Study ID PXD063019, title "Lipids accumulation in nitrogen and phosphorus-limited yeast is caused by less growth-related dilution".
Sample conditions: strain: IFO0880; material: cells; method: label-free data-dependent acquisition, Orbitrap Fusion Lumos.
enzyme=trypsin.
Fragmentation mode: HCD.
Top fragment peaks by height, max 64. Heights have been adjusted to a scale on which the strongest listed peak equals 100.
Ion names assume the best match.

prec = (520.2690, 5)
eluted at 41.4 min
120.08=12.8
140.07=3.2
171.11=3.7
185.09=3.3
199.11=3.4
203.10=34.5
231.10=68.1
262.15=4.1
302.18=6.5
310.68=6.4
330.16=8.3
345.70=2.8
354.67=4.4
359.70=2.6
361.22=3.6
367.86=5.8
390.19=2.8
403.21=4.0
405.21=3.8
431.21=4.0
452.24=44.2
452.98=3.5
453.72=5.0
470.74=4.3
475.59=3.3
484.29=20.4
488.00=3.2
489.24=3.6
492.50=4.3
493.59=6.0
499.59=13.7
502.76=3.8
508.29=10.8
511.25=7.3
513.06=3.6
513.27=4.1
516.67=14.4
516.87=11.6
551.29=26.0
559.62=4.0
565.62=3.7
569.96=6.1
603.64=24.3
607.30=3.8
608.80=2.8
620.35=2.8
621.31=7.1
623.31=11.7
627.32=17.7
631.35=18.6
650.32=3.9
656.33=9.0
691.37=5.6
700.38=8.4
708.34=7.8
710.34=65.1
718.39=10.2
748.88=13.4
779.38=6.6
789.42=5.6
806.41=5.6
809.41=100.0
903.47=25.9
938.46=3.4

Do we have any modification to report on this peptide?
No, there is none to report.

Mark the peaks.
120.08 -> imm(F), 171.11 -> internal PT-CO, 185.09 -> internal TT-H2O, 199.11 -> internal PT, 203.10 -> internal TT, 310.68 -> y_5 2+, 359.70 -> b_6 2+, 367.86 -> y_10 3+, 452.24 -> y_8 2+, 484.29 -> b_4, 499.59 -> b_13 3+, 502.76 -> y_9 2+, 516.67 -> precursor-H2O 5+, 516.87 -> precursor-NH3 5+, 551.29 -> y_10 2+, 565.62 -> b_15 3+, 569.96 -> y_15 3+, 603.64 -> y_16 3+, 608.80 -> y_11 2+, 620.35 -> y_5, 627.32 -> y_17 3+, 631.35 -> b_5, 656.33 -> y_18 3+, 691.37 -> b_12 2+, 700.38 -> b_6-H2O, 718.39 -> b_6, 748.88 -> b_13 2+, 789.42 -> b_7, 806.41 -> y_7, 903.47 -> y_8

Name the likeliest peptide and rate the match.
- LRVDFSATTRPHDPTPGEYRGPK - 99%

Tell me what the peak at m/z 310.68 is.
Ion y_5 2+ is the peak at m/z 310.68: the last 5 residues (YRGPK), charge 2+.

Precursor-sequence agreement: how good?
The calculated value is m/z 520.2702, and the resulting error is -2.3 ppm.

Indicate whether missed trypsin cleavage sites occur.
2 altogether: after R2 and R20.

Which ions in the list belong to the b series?
b4, b5, b6, b7, b12, b13 and b15.